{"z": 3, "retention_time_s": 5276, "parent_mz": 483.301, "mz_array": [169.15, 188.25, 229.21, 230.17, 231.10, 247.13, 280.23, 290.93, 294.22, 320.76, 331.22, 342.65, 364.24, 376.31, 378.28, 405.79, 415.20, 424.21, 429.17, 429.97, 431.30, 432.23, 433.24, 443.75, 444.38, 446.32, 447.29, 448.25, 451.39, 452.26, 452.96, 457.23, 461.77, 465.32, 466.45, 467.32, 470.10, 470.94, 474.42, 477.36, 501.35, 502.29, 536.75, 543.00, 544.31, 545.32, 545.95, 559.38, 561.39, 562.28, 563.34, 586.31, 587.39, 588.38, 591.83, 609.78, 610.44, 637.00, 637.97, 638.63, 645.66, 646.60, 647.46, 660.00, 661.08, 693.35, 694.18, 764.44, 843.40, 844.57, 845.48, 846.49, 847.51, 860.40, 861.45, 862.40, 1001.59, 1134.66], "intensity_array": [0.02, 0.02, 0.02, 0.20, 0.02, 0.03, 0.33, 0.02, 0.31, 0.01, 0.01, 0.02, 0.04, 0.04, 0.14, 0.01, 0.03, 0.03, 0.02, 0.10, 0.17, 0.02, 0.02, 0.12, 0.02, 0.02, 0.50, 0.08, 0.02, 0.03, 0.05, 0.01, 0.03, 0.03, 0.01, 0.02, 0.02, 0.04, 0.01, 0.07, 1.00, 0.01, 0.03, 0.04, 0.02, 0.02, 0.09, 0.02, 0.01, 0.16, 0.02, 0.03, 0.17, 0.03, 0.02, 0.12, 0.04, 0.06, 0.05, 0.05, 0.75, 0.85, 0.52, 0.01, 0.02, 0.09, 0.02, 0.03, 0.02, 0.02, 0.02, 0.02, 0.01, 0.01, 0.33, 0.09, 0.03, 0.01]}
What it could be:
#1 [TMT6plex]-K[TMT6plex]PAMDAK[TMT6plex] - 0.99
Matched intensity: 45% | Backbone bonds with an ion: 6 of 6 | Precursor neutral mass: 1446.881 Da | Order taken from the database: none
Ions assigned: 376.31 -> y1 +K[TMT6plex]; 447.29 -> y2 +A; 562.28 -> y3 +D; 693.35 -> y4 +M; 764.44 -> y5 +A; 861.45 -> y6 +P; 431.30 -> y6 2+; 587.39 -> b1 +[TMT6plex]-K[TMT6plex]; 294.22 -> b1 2+; 378.28 -> b3 2+ +PA; 443.75 -> b4 2+ +M; 1001.59 -> b5 +D; 501.35 -> b5 2+; 536.75 -> b6 2+ +A; 477.36 -> prec-H2O 3+; 448.25 -> y2 13C; 563.34 -> y3 13C; 588.38 -> b1 13C; 694.18 -> y4 13C; 862.40 -> y6 13C

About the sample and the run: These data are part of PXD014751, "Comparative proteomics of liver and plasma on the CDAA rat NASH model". The origin of the sample is Rattus norvegicus. The proteins underwent trypsin digestion. The mass spectrometer used was Orbitrap Fusion Lumos, with CID as the fragmentation method. MS2 resolution: low (0.5 m/z tolerance).